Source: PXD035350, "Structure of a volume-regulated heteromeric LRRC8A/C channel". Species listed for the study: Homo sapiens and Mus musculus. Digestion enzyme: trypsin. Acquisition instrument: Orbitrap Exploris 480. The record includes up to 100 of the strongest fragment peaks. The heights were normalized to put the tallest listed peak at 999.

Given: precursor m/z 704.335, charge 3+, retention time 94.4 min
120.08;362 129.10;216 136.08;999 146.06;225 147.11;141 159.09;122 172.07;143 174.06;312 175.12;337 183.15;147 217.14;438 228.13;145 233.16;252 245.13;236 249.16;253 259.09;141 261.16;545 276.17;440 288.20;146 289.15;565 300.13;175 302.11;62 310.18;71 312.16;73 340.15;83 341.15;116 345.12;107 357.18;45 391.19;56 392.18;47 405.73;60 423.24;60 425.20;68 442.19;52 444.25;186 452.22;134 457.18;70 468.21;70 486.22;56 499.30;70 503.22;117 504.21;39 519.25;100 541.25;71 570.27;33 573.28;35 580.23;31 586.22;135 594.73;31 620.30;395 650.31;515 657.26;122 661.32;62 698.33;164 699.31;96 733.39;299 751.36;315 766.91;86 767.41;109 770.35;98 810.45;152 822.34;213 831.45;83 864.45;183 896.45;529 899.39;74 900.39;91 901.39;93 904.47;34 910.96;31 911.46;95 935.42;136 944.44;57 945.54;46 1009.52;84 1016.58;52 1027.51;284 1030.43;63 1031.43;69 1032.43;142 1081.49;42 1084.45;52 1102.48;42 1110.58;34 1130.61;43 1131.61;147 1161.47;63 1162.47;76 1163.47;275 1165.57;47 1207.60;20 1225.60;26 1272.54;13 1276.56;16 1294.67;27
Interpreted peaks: {"y1+ +R": 175.12, "y2+ +T": 276.17, "y3+ +D": 391.19, "y4+ +Q": 519.25, "y5+ +T": 620.30, "y6+ +L": 733.39, "y7+ +Y": 896.45, "y8+ +I": 1009.52, "y9+ +T": 1110.58, "y10+ +D": 1225.60, "y16+++": 661.32, "b2+ +EE": 259.09, "b4+ +VQ": 486.22, "b9+": 1102.48, "y10-H2O+": 1207.60, "b3-H2O+": 340.15, "b4-H2O+": 468.21, "b9-H2O+": 1084.45, "precursor-H2O+++": 698.33, "EVQ internal": 357.18, "imm(Y)": 136.08, "imm(W)": 159.09}
Proposed peptide: EEVQWDVDTIYLTQDTR [near certain]
Formula: C92H139N23O34; Calculated monoisotopic mass: 2109.9855 Da